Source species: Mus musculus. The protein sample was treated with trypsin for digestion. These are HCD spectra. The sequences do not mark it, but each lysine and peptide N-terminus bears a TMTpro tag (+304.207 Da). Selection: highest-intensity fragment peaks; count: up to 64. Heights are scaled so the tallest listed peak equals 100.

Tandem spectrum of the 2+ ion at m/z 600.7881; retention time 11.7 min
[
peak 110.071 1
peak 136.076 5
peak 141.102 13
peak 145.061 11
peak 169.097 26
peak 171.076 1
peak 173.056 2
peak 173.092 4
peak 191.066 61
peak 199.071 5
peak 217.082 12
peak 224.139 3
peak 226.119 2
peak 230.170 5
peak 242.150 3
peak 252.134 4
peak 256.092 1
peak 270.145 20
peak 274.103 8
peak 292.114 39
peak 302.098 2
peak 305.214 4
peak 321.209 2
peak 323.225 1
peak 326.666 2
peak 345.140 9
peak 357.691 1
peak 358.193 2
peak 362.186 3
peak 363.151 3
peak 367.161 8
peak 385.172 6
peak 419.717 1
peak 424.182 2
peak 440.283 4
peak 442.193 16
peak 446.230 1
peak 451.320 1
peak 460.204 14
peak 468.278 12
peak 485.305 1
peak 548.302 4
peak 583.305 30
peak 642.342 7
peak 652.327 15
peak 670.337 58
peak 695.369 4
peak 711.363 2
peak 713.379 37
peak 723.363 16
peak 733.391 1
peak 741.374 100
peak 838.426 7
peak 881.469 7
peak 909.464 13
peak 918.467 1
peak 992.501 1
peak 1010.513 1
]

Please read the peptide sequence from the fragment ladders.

The neutral mass is 1199.562 Da for the 2+ precursor at m/z 600.7881.

y series, read from the C-terminus, beginning at water plus a proton (19.018):
y2 191.066: +172.048 = perhaps D + G (order unknown)
y3 292.114: +101.048 = T
y4 363.151: +71.037 = A
y5 460.204: +97.053 = P
Step from the last y ion to MH+: 740.36 = residues left unassigned

Start at 1.007 (a proton) and follow the b series from the N-terminus:
b1 468.278: +467.271 = Y with the terminal +304.21
b2 583.305: +115.027 = D
b3 670.337: +87.032 = S
b4 741.374: +71.037 = A
b5 838.426: +97.052 = P
b6 909.464: +71.038 = A
b7 1010.513: +101.049 = T
Remainder from the last b ion to MH+ minus water: 172.05 = perhaps D + G (order unknown)

What the steps support is YDSAPAT[gap 172.048]; they leave the rest open.

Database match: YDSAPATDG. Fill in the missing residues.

- DG: calculated 172.048, observed 172.048
Peptide mass: 1199.563 Da (calculated).

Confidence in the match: almost certain
Identified fragments:
- 191.066: y2
- 292.114: y3
- 363.151: y4
- 460.204: y5
- 468.278: b1
- 583.305: b2
- 670.337: b3
- 741.374: b4
- 838.426: b5
- 909.464: b6
- 1010.513: b7
- 173.056: y2-H2O
- 274.103: y3-H2O
- 345.140: y4-H2O
- 442.193: y5-H2O
- 652.327: b3-H2O
- 723.363: b4-H2O
- 992.501: b7-H2O
- 440.283: a1
- 642.342: a3
- 713.379: a4
- 881.469: a6
- 141.102: internal-AP-CO
- 169.097: internal-AP
- 173.092: internal-AT
- 199.071: internal-TD-H2O
- 217.082: internal-TD
- 252.134: internal-PAT-H2O
- 270.145: internal-PAT
- 385.172: internal-PATD
- 136.076: imm Y
- 305.214: tag ion